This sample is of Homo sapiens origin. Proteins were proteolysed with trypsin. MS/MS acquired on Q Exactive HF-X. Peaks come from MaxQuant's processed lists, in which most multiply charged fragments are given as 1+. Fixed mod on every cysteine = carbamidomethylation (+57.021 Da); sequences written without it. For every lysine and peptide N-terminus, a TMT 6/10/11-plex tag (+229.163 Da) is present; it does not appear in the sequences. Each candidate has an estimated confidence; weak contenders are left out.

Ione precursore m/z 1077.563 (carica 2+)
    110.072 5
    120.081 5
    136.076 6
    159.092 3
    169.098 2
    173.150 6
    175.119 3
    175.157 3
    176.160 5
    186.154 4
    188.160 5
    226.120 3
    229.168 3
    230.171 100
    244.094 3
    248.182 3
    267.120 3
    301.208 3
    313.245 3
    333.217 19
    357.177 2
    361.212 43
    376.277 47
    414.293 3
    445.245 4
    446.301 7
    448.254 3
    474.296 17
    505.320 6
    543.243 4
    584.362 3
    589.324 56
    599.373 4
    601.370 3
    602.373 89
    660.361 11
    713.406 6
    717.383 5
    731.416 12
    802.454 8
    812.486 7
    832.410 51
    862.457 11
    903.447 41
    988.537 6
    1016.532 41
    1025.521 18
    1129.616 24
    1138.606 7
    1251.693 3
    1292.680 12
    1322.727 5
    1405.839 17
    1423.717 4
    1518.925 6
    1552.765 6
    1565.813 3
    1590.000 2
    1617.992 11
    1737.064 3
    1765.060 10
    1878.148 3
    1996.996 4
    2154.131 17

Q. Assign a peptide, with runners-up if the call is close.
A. MIDAGDALIYMEPEK
Confidence in the match: 0.99

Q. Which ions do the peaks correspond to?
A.
  136.076 Y immonium
  230.171 cleaved tag
  244.094 int DAG
  333.217 a1
  357.177 int IDAG
  361.212 b1
  376.277 y1
  446.301 a2
  474.296 b2
  505.320 y2
  584.362 y3-H2O
  589.324 b3
  602.373 y3
  660.361 b4
  713.406 y4-H2O
  717.383 b5
  731.416 y4
  832.410 b6
  862.457 y5
  903.447 b7
  988.537 a8
  1016.532 b8
  1025.521 y6
  1129.616 b9
  1138.606 y7
  1251.693 y8
  1292.680 b10
  1322.727 y9
  1423.717 b11
  1552.765 b12
  1565.813 y12
  2154.131 prec

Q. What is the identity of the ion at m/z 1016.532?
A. Assignment for m/z 1016.532: b8, i.e. the first 8 residues (MIDAGDAL), charge 1+.